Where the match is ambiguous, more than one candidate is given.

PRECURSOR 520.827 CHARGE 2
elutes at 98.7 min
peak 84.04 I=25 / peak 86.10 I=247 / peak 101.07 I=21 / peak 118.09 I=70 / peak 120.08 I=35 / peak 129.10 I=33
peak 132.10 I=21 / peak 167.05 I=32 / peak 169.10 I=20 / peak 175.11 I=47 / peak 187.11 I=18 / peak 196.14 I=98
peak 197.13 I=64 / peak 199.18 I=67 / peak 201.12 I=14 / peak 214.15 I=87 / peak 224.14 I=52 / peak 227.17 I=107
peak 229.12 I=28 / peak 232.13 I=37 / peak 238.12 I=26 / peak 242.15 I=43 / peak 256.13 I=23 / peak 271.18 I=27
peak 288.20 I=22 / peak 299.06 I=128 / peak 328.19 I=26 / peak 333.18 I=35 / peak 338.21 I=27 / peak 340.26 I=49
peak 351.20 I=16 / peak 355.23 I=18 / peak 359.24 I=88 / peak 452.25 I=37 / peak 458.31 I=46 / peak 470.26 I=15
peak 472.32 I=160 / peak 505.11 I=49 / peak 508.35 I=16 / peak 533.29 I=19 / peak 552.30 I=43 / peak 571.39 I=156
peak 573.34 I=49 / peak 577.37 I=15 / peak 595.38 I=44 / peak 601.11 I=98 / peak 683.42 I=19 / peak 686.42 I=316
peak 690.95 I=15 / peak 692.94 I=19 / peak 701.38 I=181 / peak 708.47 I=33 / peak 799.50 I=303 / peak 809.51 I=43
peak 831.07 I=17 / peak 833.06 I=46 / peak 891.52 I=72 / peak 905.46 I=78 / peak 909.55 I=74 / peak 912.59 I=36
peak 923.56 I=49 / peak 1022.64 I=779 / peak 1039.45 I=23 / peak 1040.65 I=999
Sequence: QLLDVLARL
Certainty: 0.99
Molecular formula: C47H85N13O13; Theoretical neutral mass: 1039.6390 Da; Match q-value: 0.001; Protein match: Inverted formin-2 (INF2, Q27J81); Position in protein: 225-233; Protein's organism: Homo sapiens; Measured neutral mass: 1039.639 Da; Residues the ladder does not order: none
Fragment annotation:
84.04  imm(Q-17)
86.10  imm(L/I)
101.07  a1
132.10  y1
214.15  a2
224.14  b2-18
242.15  b2
271.18  y2-17
288.20  y2
328.19  internal-LDV
338.21  b3-17
355.23  b3
359.24  y3
452.25  b4-18
470.26  b4
472.32  y4
552.30  b5-17
571.39  y5
686.42  y6
799.50  y7
909.55  b8
912.59  y8
1040.65  p
Probable second peptide in the scan: LLLPASLTGGV [z=2] - y1 118.09, y2 175.11, b2 227.17, y3 232.13, y4 333.18, b3 340.26, b5 508.35, y6 533.29, b6 595.38, y8 701.38, b7 708.47, b8 809.51, b10 923.56

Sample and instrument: Organism(s): Homo sapiens. Sample conditions: run type: fraction series; strain: SK-N-MC expressing HLA-A*02:01; material: cells; health: Ewing sarcoma; treatment: untreated; extract: HLA class I peptides (bb7.2 immunoprecipitation); fraction: 3. The peptides were analyzed without enzymatic digestion. Tandem mass spectra were obtained on Orbitrap Fusion.